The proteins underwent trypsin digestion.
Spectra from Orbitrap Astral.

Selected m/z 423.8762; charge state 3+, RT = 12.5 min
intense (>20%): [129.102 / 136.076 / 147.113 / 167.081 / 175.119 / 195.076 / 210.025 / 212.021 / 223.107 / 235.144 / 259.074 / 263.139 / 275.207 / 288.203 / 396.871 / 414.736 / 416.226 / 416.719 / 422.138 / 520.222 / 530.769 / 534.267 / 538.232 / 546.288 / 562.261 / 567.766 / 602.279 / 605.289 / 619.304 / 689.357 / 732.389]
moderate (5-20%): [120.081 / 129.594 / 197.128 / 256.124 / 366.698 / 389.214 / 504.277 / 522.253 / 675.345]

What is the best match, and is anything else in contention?
QM[+15.9949]YVIDNDKK (near certain, 99%)

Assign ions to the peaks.
129.102: y1-H2O, 129.594: y2-NH3²⁺, 136.076: immonium Y, 147.113: y1, 259.074: b2-NH3, 275.207: y2, 366.698: y6²⁺, 422.138: b3-NH3, 504.277: y4, 520.222: b4-H2O, 538.232: b4, 562.261: b9²⁺, 602.279: y5-NH3, 619.304: y5, 732.389: y6